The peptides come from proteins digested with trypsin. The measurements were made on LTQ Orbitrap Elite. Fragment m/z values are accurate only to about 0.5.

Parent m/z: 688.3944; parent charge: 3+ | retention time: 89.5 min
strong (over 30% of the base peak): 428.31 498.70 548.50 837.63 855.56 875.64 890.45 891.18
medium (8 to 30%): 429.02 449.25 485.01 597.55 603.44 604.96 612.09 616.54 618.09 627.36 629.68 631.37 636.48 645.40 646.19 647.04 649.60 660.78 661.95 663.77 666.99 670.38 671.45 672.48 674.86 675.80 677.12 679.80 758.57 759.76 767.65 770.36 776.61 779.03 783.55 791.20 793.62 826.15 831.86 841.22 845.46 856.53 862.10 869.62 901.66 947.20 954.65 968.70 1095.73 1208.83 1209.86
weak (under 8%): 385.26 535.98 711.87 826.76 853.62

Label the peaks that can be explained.
758.57 y6, 855.56 y7 +P, 428.31 y7++, 968.70 y8 +L, 485.01 y8++, 776.61 y13++, 826.15 y14++ +V, 890.45 y15++ +E, 947.20 y16++ +L, 498.70 b8++, 1095.73 b9 +V, 548.50 b9++, 1208.83 b10 +L, 604.96 b10++, 783.55 b13++ +PME, 869.62 a7, 627.36 b5 or y5, 856.53 y7 isotope, 1209.86 b10 isotope

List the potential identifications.
(+57.02)-LLEVDNRVVLPMELPIR
Reliability: 0.85